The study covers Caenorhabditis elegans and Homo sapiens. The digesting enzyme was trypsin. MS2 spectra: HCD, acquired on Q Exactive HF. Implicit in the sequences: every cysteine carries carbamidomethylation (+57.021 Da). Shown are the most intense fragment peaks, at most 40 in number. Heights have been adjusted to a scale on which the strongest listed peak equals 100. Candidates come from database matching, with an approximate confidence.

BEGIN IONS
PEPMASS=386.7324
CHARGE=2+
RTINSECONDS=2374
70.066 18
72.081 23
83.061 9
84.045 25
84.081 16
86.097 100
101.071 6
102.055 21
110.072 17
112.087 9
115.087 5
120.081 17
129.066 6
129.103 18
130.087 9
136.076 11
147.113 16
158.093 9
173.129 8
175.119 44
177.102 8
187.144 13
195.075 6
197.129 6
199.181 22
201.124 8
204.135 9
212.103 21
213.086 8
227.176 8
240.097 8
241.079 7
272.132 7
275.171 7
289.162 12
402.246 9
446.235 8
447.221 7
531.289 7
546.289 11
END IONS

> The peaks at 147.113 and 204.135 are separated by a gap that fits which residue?
For a gap of 57.022, the match is glycine (G), with residue mass 57.021.

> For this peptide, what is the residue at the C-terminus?
K, that is, lysine.

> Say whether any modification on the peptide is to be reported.
No reportable modification.

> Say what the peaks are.
147.113 (y1), 204.135 (y2), 275.171 (y3), 447.221 (y5), 546.289 (y6), 227.176 (b2), 129.103 (y1-H2O), 130.087 (y1-NH3), 199.181 (a2), 72.081 (imm. V), 84.081 (imm. K-NH3), 86.097 (imm. L/I)

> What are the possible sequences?
1. LLVGDAGK: near certain

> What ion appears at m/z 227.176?
The peak at m/z 227.176 is b2: the first 2 residues (LL), charge 1+.

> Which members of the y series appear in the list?
y1, y2, y3, y5 and y6.